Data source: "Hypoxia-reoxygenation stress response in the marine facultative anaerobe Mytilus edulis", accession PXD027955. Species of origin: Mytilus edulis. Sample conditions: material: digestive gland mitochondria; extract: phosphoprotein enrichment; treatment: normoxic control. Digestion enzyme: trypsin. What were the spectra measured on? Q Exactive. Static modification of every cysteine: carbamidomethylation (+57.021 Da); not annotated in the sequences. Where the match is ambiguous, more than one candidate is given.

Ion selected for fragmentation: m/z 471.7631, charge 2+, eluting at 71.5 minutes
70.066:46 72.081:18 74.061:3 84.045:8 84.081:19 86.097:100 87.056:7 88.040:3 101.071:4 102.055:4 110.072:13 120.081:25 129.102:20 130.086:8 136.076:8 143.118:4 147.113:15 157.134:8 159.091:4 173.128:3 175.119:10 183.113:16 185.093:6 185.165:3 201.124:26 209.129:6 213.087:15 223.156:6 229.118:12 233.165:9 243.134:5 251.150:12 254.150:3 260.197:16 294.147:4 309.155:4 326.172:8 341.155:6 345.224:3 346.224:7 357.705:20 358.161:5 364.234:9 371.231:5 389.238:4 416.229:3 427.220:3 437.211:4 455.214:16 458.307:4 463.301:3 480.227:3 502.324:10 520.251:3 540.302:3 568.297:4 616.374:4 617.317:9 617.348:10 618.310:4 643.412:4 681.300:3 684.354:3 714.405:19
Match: LDPDIELK, confident
Formula: C42H71N9O15
Calculated monoisotopic mass: 941.5070 Da
Share of listed intensity explained: 62%
Bond coverage: 6 of 7
From protein: VAPA (MEDL_3446, A0A8S3PYA0)
Residues: 8-15
Organism: Mytilus edulis
Observed mass: 941.512 Da
Assignments: 70.066 imm. P, 84.045 imm. E-H2O, 84.081 imm. K-NH3, 86.097 imm. L/I, 88.040 imm. D, 102.055 imm. E, 129.102 y1-H2O+, 130.086 y1-NH3+, 147.113 y1+, 185.093 int(DP-CO), 201.124 a2+, 213.087 int(DP), 229.118 b2+, 243.134 int(IE), 260.197 y2+, 326.172 b3+, 357.705 y6++, 358.161 int(DIE), 371.231 y3-H2O+, 389.238 y3+, 455.214 int(PDIE), 502.324 y4+, 568.297 int(PDIEL), 617.348 y5+, 714.405 y6+